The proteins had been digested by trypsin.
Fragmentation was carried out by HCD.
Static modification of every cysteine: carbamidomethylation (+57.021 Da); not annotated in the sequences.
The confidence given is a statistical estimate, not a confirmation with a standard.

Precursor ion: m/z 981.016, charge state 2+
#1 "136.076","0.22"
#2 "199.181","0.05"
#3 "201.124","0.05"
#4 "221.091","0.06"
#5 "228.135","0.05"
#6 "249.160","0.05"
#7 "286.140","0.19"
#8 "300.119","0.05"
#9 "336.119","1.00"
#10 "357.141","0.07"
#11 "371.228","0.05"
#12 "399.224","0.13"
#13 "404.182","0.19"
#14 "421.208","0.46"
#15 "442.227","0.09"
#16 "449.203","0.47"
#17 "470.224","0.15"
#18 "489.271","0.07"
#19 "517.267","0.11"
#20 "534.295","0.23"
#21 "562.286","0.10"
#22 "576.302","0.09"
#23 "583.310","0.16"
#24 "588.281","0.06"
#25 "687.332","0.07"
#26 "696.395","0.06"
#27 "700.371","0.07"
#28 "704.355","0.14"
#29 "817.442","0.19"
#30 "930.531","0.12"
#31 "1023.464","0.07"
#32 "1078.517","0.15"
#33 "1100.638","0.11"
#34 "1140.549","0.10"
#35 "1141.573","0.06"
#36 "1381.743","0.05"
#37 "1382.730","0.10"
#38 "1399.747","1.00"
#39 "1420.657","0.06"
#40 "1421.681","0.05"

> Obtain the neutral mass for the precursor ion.
A neutral mass of 1960.017 Da follows from (m/z − 1.00728) × 2.

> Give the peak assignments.
136.076 is Imm-Y, 221.091 is b2, 286.140 is internal-GDL, 300.119 is internal-PSD, 336.119 is b3, 357.141 is internal-PSDG, 399.224 is internal-GDLI, 421.208 is a4, 449.203 is b4, 470.224 is internal-PSDGI, 489.271 is y4, 534.295 is a5, 562.286 is b5, 576.302 is y5, 583.310 is internal-PSDGII, 687.332 is y6-17, 700.371 is y13^2, 704.355 is y6, 817.442 is y7, 930.531 is y8, 1100.638 is y10, 1381.743 is y13-18, 1382.730 is y13-17, 1399.747 is y13

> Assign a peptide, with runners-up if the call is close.
YGDLIPSDGIIIQSNDLK
How sure: very high
Other contenders: n/a

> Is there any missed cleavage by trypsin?
There are none.